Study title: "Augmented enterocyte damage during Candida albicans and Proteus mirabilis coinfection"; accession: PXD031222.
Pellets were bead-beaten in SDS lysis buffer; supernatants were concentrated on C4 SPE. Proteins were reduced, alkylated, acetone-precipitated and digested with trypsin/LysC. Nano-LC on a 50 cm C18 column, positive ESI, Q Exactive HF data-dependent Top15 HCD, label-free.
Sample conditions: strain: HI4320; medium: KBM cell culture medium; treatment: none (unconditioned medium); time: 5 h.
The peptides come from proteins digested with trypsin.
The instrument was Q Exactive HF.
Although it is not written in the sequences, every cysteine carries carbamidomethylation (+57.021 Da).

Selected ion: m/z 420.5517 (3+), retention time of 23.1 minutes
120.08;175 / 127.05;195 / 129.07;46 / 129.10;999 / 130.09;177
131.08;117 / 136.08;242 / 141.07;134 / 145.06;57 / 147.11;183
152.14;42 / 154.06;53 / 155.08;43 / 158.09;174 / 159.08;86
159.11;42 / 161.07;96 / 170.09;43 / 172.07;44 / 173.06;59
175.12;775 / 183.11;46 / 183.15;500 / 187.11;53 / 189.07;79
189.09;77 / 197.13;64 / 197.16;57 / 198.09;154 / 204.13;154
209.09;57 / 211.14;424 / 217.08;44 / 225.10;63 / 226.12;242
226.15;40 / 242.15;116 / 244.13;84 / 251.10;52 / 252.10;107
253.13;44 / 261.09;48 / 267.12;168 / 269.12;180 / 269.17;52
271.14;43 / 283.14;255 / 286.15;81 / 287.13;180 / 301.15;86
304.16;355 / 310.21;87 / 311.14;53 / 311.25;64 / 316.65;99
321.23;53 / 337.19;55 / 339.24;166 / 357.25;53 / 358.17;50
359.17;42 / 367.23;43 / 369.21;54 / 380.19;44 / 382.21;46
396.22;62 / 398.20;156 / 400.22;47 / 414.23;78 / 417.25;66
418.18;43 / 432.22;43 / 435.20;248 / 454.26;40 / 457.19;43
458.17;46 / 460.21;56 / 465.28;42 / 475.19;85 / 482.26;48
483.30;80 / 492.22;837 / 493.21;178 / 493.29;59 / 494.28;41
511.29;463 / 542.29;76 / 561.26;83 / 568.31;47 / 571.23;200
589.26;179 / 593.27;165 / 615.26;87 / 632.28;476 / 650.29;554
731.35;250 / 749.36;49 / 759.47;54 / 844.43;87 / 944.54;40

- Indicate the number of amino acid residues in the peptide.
  12 amino acid residues.

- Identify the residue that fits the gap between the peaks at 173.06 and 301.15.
  A difference of 128.09 is observed; it matches lysine (K), residue mass 128.09.

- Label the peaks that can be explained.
  175.12 -> y1 +R | 304.16 -> y2 +E | 435.20 -> y3 +M | 492.22 -> y4 +G | 593.27 -> y5 +T | 650.29 -> y6 +G | 749.36 -> y7 +V | 173.06 -> b2 +GD | 301.15 -> b3 +K | 398.20 -> b4 +P | 511.29 -> b5 +L | 158.09 -> y1-17 | 286.15 -> y2-18 | 287.13 -> y2-17 | 418.18 -> y3-17 | 475.19 -> y4-17 | 632.28 -> y6-18 | 316.65 -> y6-18^2 | 731.35 -> y7-18 | 844.43 -> y8-18 | 283.14 -> b3-18 | 380.19 -> b4-18 | 145.06 -> a2 | 131.08 -> internal GT-28 | 141.07 -> internal GT-18 | 159.08 -> internal GT | 161.07 -> internal GM-28 | 183.15 -> internal PL-28 | 189.07 -> internal GM | 211.14 -> internal PL | 226.15 -> internal KP | 244.13 -> internal DK | 261.09 -> internal ME | 310.21 -> internal PLV | 339.24 -> internal KPL | 367.23 -> internal PLVG

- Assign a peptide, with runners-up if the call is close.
  GDKPLVGTGMER
Conf.: secure

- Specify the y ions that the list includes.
  y1, y2, y3, y4, y5, y6 and y7.

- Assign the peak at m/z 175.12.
  That's y1 at m/z 175.12, in other words the last residue (R), charge 1+.